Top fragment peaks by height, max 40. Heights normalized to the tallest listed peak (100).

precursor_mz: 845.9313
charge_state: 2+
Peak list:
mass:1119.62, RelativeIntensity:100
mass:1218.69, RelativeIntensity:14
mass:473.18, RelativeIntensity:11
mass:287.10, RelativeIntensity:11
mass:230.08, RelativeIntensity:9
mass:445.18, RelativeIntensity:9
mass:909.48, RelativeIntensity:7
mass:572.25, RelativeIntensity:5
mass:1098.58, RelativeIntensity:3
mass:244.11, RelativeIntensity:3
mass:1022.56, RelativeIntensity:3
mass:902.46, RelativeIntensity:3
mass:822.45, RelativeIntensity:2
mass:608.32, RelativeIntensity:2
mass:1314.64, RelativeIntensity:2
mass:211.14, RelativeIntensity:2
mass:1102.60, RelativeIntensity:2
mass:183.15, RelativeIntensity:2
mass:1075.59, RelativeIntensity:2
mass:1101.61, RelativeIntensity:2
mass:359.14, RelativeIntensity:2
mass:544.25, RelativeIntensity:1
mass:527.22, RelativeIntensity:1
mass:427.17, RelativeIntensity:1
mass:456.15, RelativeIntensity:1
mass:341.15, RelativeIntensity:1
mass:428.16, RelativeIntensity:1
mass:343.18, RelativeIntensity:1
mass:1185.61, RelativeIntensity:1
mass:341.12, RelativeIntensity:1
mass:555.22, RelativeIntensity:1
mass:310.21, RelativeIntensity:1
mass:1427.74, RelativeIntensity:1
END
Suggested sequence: NDGWVPISTIATFNR - 99%
Modifications: none | Chemical formula: C76H115N21O23 | Calculated mass: 1689.8475 Da | Matched intensity: 91% | Backbone bonds with an ion: 8 of 14 | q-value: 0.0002
Explained peaks:
m/z 183.15: int. PI-CO
m/z 211.14: int. PI
m/z 230.08: b2
m/z 244.11: int. GW
m/z 287.10: b3
m/z 310.21: int. VPI
m/z 343.18: int. GWV
m/z 359.14: int. DGW
m/z 445.18: a4
m/z 456.15: b4-NH3
m/z 473.18: b4
m/z 544.25: a5
m/z 555.22: b5-NH3
m/z 572.25: b5
m/z 608.32: y5
m/z 822.45: y7
m/z 909.48: y8
m/z 1022.56: y9
m/z 1101.61: y10-H2O
m/z 1102.60: y10-NH3
m/z 1119.62: y10
m/z 1218.69: y11

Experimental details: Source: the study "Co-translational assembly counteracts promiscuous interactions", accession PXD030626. Sample organism: Saccharomyces cerevisiae. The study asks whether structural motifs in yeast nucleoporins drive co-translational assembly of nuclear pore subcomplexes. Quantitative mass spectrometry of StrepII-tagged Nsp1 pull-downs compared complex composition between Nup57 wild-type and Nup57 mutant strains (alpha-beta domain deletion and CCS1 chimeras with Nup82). Sample conditions: material: affinity pull-down eluate. Protein digestion was performed with trypsin. The mass spectrometer was Orbitrap Fusion Lumos. Fragment peaks have been charge-reduced to 1+ wherever their charge could be determined.